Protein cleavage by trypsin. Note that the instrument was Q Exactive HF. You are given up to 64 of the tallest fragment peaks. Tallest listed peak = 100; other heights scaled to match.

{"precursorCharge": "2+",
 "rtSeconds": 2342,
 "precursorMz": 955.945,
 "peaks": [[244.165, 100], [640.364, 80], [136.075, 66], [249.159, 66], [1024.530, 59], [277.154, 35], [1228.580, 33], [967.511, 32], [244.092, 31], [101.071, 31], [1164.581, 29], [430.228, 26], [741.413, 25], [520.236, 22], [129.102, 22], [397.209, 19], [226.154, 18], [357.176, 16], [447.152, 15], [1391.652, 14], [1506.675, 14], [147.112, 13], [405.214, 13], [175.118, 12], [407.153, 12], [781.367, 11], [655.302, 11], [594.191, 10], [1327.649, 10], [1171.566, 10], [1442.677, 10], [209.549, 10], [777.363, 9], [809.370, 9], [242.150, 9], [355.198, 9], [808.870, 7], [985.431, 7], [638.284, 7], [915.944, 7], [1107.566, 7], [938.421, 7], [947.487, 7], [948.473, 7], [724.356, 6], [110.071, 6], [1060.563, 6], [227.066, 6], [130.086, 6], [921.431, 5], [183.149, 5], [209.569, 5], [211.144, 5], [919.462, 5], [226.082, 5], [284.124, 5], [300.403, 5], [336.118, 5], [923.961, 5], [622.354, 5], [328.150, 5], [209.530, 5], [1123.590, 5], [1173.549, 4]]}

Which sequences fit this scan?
{"YLQDYGM[Oxidation]GPETPLGEPK": "very high, 99%"}

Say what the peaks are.
147.112 is y1, 244.165 is y2, 430.228 is y4, 640.364 is y6, 741.413 is y7, 967.511 is y9, 1024.530 is y10, 1171.566 is y11, 1228.580 is y12, 1391.652 is y13, 1506.675 is y14, 277.154 is b2, 405.214 is b3, 520.236 is b4, 129.102 is y1-H2O, 130.086 is y1-NH3, 226.154 is y2-H2O, 355.198 is y3-H2O, 622.354 is y6-H2O, 1107.566 is y11-CH4SO, 1164.581 is y12-CH4SO, 1327.649 is y13-CH4SO, 1442.677 is y14-CH4SO, 808.870 is y15-H2O++, 249.159 is a2, 183.149 is int PL-CO, 211.144 is int PL, 242.150 is int LQ, 244.092 is int QD, 284.124 is int GPE, 328.150 is int PET, 336.118 is int DYG, 357.176 is int LQD, 397.209 is int PLGE, 407.153 is int QDY, 101.071 is imm(Q), 136.075 is imm(Y), 809.370 is y15-H2O++ 13C

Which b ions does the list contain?
b2, b3 and b4.

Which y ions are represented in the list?
y1, y2, y4, y6, y7, y9, y10, y11, y12, y13 and y14.